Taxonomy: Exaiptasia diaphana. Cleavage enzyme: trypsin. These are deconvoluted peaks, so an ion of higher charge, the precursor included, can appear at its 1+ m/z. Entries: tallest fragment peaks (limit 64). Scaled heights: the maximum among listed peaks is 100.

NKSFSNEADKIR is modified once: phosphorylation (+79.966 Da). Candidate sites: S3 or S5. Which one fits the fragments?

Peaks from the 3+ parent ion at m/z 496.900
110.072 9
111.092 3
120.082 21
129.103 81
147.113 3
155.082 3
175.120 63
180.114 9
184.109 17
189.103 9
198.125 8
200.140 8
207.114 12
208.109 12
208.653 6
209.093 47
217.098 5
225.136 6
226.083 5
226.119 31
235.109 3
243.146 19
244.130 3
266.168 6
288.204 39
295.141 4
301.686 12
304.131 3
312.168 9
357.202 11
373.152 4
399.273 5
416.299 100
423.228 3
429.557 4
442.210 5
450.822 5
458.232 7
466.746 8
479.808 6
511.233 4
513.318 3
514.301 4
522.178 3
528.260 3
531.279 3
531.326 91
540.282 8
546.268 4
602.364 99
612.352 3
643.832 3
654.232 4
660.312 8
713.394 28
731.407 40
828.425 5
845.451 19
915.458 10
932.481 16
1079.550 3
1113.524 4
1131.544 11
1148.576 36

When tested against y8(2+) at 466.746, y9(2+) at 540.282 and y8 at 932.481, the placement at S3 holds and the placement at S5 does not. The site turns out to be S3: NKS(ph)FSNEADKIR.

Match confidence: secure, 98%
Peak assignments: immonium F at 120.08 | y1 at 175.12 | y3-NH3(2+) at 200.14 | internal-FS-CO at 207.11 | y3(2+) at 208.65 | internal-FS-H2O at 217.10 | b2-H2O at 225.14 | b2-NH3 at 226.12 | internal-FS at 235.11 | b2 at 243.15 | internal-DK at 244.13 | y4(2+) at 266.17 | y2 at 288.20 | y5(2+) at 301.69 | b3-H3PO4 at 312.17 | y6-H2O(2+) at 357.20 | y3-NH3 at 399.27 | y3 at 416.30 | y7(2+) at 423.23 | y8-NH3(2+) at 458.23 | y8(2+) at 466.75 | y4-H2O at 513.32 | y4-NH3 at 514.30 | y9-H2O(2+) at 531.28 | y4 at 531.33 | y9(2+) at 540.28 | b5-H3PO4 at 546.27 | y5 at 602.36 | b6-H3PO4 at 660.31 | y6-H2O at 713.39 | y6 at 731.41 | y7-NH3 at 828.43 | y7 at 845.45 | y8-NH3 at 915.46 | y8 at 932.48 | y9 at 1079.55 | y10-H3PO4 at 1148.58